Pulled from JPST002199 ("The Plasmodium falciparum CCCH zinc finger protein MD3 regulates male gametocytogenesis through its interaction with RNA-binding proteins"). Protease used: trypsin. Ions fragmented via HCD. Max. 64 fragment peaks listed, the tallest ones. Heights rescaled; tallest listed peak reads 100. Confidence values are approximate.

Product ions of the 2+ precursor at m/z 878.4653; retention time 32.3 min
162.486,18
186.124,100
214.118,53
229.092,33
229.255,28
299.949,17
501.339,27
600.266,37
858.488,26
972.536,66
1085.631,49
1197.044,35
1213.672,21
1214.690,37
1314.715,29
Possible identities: {"NVNNTQINEDIQIIK": "99%"}
Calculated mass: 1754.9163 Da
Explained intensity: 70%
Bond coverage: 7 of 14
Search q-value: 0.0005
Observed mass: 1754.916 Da
Fragment assignments: [(186.12, "a2"), (214.12, "b2"), (229.09, "int NN"), (501.34, "y4"), (858.49, "y7"), (972.54, "y8"), (1085.63, "y9"), (1213.67, "y10"), (1314.72, "y11")]